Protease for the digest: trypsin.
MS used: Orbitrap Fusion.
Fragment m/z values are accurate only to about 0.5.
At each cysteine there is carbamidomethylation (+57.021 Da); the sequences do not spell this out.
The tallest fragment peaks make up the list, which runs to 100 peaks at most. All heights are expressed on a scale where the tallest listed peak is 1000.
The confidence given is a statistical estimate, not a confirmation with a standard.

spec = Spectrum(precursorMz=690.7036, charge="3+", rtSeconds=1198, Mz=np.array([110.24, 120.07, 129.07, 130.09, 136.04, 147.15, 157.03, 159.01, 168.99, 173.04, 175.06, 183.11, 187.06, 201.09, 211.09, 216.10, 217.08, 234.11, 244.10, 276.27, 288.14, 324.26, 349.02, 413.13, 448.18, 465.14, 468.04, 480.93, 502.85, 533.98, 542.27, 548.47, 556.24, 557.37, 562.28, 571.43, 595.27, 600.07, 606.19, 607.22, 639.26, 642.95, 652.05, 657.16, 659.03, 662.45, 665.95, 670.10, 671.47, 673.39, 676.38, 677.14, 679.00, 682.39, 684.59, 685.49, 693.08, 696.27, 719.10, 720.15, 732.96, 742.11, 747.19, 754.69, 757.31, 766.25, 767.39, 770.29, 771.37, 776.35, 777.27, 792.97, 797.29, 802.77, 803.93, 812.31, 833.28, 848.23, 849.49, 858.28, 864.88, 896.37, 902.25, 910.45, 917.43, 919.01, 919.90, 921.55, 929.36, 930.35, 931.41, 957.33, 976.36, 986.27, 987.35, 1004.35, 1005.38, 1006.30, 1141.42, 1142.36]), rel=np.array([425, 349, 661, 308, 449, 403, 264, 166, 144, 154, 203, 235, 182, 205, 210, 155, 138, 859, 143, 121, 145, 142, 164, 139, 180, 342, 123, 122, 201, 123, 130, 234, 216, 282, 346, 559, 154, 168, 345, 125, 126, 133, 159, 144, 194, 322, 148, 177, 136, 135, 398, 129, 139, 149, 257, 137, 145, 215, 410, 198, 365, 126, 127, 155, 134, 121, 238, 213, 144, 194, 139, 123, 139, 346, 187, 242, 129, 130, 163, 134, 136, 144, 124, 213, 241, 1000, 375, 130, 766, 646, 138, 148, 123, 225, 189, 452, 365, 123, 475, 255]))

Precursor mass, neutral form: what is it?
2069.089 Da, where the mass equals 3 times (m/z − 1.00728).

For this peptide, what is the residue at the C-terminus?
K, lysine.

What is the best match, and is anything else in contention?
RPTSQSIFSHPILSAVDSK (99%)

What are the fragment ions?
  147.15 y_1 +K
  234.11 y_2 +S
  349.02 y_3 +D
  175.06 y_3^2
  448.18 y_4 +V
  606.19 y_6 +SA
  719.10 y_7 +L
  929.36 y_9 +PI
  465.14 y_9^2
  858.28 y_16^2
  957.33 y_18^2 +PT
  657.16 b_6
  770.29 b_7 +I
  917.43 b_8 +F
  1004.35 b_9 +S
  502.85 b_9^2
  1141.42 b_10 +H
  571.43 b_10^2
  676.38 b_12^2 +PI
  732.96 b_13^2 +L
  776.35 b_14^2 +S
  812.31 b_15^2 +A
  919.01 b_17^2 +VD
  562.28 b_10-H2O^2
  802.77 b_15-H2O^2
  129.07 a_1
  684.59 precursor-H2O^3
  120.07 immonium F
  607.22 y_6 iso1
  720.15 y_7 iso1
  1005.38 b_9 iso1
  1142.36 b_10 iso1

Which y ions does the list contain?
y1, y2, y3, y4, y6, y7, y9, y16 and y18.

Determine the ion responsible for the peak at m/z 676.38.
What appears at m/z 676.38 is b_12^2, namely the first 12 residues (RPTSQSIFSHPI), charge 2+.

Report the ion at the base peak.
m/z: 919.01 | Ion: b_17^2 | Description: the first 17 residues (RPTSQSIFSHPILSAVD), charge 2+

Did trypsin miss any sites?
Missed cleavages: none.